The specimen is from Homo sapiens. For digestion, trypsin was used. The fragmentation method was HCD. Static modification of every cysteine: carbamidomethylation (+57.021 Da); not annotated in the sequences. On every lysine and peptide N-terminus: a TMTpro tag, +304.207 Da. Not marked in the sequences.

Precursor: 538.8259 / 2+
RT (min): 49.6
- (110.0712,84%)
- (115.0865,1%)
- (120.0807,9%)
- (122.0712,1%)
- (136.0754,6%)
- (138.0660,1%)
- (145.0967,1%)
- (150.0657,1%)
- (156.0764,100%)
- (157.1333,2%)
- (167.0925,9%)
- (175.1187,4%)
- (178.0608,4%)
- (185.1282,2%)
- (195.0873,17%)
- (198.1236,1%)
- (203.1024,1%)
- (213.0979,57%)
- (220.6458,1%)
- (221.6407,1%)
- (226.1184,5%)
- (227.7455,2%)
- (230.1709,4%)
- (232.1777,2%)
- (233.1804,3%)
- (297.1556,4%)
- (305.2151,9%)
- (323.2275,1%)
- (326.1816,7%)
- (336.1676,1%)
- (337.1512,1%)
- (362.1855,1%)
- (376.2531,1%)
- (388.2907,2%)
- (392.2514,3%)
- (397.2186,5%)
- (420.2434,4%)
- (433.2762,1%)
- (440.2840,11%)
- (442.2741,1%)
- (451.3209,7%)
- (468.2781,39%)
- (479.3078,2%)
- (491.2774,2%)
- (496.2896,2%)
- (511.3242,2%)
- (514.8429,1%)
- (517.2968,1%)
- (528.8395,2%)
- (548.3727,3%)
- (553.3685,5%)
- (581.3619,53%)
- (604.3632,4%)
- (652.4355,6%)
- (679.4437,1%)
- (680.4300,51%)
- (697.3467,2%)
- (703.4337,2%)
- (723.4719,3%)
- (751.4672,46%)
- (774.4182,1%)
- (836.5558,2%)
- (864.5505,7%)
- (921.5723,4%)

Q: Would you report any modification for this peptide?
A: No.

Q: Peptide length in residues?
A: Residues: 7.

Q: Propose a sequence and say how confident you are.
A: YLVALGH
Match probability: 0.99

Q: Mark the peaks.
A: 110.0712 imm. H | 136.0754 imm. Y | 138.0660 y1-H2O | 156.0764 y1 | 157.1333 internal AL-CO | 185.1282 internal AL | 195.0873 y2-H2O | 213.0979 y2 | 305.2151 intact tag | 326.1816 y3 | 397.2186 y4 | 440.2840 a1 | 468.2781 b1 | 496.2896 y5 | 553.3685 a2 | 581.3619 b2 | 652.4355 a3 | 680.4300 b3 | 723.4719 a4 | 751.4672 b4 | 836.5558 a5 | 864.5505 b5 | 921.5723 b6

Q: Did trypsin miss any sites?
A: Count: 0.